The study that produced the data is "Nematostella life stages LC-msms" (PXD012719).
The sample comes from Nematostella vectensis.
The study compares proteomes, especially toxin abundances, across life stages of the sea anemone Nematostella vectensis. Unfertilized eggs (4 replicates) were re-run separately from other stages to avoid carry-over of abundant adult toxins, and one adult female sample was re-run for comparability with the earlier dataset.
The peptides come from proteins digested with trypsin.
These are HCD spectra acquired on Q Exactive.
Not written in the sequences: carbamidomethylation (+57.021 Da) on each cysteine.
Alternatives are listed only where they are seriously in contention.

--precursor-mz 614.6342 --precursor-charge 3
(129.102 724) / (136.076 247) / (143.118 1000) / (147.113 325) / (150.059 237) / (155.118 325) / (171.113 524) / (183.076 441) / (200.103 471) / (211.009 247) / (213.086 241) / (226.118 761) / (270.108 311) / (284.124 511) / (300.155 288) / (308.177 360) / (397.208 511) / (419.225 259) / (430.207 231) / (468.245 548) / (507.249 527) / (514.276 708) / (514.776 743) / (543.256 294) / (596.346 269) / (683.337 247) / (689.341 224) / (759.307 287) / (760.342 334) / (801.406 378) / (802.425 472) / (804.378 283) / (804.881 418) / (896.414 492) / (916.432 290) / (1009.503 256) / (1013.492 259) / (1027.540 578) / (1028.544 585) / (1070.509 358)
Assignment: GLEASNVTGPDGEPVQGSK, secure, 99%
Elemental formula: C76H124N22O31
Explained intensity: 37%
Backbone bonds with an ion: 9 of 18
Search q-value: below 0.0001
Organism: Nematostella vectensis
Precursor neutral mass: 1840.881 Da
Ions assigned: a2 at 143.118; y1-H2O at 129.102; y10++ at 507.249; b2 at 171.113; int. GEP at 284.124; y8 at 801.406; y6++ at 308.177; y11 at 1070.509; y1 at 147.113; int. GPD at 270.108; y9 at 916.432; b3 at 300.155; y10 at 1013.492; y4 at 419.225